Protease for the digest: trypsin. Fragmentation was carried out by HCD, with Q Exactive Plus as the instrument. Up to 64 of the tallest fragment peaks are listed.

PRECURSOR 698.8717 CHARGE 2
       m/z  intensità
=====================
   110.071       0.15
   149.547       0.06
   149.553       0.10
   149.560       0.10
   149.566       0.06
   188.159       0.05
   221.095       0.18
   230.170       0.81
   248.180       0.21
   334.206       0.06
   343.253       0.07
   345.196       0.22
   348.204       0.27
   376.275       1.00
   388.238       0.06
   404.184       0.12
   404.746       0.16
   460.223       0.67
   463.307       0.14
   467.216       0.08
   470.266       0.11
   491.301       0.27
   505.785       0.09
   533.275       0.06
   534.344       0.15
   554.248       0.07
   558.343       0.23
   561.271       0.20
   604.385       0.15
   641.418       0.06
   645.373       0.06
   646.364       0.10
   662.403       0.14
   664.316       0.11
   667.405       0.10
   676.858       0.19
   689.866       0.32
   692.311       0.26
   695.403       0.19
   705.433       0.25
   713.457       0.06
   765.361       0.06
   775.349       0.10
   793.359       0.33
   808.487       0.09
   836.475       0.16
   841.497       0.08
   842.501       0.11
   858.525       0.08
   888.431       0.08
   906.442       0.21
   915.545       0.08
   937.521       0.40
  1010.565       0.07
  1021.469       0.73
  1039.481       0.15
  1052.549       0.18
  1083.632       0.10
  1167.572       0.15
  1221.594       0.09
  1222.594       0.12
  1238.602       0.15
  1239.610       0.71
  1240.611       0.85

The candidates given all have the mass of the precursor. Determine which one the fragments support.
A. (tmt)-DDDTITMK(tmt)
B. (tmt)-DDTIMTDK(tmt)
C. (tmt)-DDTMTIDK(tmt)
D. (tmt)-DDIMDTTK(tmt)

C: (tmt)-DDTMTIDK(tmt). Matched fragment ions of the b and y series: 6 for A, 10 for B, 14 for C and 6 for D.

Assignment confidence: high, 99%
Assignments: 376.28 [y1], 230.17 [whole tag], 1021.47 [b7], 460.22 [b2], 937.52 [y6], 793.36 [b5], 689.87 [prec-H2O++], 491.30 [y2], 692.31 [b4], 705.43 [y4], 345.20 [b1], 906.44 [b6], 561.27 [b3], 1052.55 [y7], 836.48 [y5], 604.39 [y3], 664.32 [a4], 775.35 [b5-H2O], 888.43 [b6-H2O], 765.36 [a5], 533.28 [a3]